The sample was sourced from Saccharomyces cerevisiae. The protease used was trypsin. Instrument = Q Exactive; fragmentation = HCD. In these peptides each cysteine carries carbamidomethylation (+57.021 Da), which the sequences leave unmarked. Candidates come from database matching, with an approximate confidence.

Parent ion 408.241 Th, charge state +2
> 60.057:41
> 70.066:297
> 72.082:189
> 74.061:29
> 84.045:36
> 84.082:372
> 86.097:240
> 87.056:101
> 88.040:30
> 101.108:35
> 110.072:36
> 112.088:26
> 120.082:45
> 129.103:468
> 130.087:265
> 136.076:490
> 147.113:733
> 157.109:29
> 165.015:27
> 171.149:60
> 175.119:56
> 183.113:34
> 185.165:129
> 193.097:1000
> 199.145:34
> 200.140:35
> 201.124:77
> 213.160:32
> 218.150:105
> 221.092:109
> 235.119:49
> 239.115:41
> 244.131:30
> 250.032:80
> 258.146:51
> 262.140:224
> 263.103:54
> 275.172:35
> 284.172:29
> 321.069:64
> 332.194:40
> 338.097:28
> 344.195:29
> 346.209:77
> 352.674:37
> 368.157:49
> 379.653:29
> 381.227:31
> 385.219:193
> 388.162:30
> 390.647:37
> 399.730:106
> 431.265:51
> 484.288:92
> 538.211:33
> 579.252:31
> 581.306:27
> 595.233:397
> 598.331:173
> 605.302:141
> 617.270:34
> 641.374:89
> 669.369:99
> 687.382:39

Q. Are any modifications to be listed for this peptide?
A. No modification to report.

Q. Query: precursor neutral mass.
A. In daltons, 814.467, from (m/z − 1.00728) × 2.

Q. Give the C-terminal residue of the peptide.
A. K, that is, lysine.

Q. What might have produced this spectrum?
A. RIDVNAK, fairly high

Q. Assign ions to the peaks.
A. Imm-V (72.082), Imm-K-NH3 (84.082), Imm-L/I (86.097), Imm-N (87.056), Imm-D (88.040), Imm-K (101.108), Imm-R-NH3 (112.088), y1-H2O+ (129.103), y1-NH3+ (130.087), y1+ (147.113), y2-H2O+ (200.140), y2-NH3+ (201.124), y2+ (218.150), y3+ (332.194), b3+ (385.219), precursor-NH3++ (399.730), y4+ (431.265), b4+ (484.288), b5-NH3+ (581.306), b5+ (598.331), a6+ (641.374), b6+ (669.369)

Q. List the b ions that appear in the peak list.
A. b3, b4, b5 and b6.

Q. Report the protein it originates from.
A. Coatomer subunit beta' (SEC27, P41811), residues 466 to 472.

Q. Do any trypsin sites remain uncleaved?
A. Yes; the enzyme missed 1, after R1.